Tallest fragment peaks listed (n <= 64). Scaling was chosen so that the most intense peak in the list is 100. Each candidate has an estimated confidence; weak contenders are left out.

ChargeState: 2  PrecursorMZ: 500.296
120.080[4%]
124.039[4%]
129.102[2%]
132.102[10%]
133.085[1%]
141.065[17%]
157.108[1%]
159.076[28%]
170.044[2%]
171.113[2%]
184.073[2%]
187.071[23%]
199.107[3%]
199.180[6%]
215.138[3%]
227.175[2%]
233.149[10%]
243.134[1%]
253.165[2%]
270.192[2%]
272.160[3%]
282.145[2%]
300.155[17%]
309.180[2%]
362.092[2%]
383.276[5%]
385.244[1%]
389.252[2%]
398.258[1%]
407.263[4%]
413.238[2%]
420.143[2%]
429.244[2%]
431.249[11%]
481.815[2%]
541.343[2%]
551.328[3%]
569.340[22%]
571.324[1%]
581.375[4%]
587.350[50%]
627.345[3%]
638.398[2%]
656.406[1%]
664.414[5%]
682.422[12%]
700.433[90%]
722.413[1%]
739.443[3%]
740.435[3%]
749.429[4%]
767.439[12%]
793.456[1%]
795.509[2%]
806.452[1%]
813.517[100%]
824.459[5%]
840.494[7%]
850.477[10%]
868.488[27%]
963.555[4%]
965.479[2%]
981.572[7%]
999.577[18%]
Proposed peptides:
* GELIRPTTL | 99%
Modified residues: none
Molecular formula: C44H78N12O14
Explained intensity: 85%
Protein: E3 SUMO-protein ligase PIAS3 (PIAS3, Q9Y6X2)
Location: 139-147
Organism: Homo sapiens
Order not shown by the fragments: G1-E2, P6-T7
What each peak is: 132.102 y1 | 159.076 a2 | 171.113 int(PT-28) | 187.071 b2 | 199.107 int(PT) | 199.180 int(LI-28) | 215.138 y2-18 | 227.175 int(LI) | 233.149 y2 | 243.134 int(EL) | 270.192 int(IR) | 272.160 a3 | 282.145 b3-18 | 300.155 b3 | 383.276 int(LIR) | 385.244 a4 | 398.258 y7-18^2+ | 407.263 y7^2+ | 413.238 b4 | 431.249 y4 | 541.343 a5 | 551.328 b5-18 | 569.340 b5 | 587.350 y5 | 682.422 y6-18 | 700.433 y6 | 739.443 a7 | 749.429 b7-18 | 767.439 b7 | 795.509 y7-18 | 813.517 y7 | 840.494 a8 | 850.477 b8-18 | 868.488 b8 | 999.577 precursor

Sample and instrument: Organism(s): Homo sapiens. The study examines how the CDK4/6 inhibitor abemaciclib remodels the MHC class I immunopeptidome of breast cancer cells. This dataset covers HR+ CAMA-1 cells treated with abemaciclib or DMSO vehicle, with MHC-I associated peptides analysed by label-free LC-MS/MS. Recorded for this sample: strain: CAMA-1; material: cell line; health: breast adenocarcinoma (HR+); treatment: abemaciclib. Note that the peptides were measured with no protease digestion. Data acquired on LTQ FT.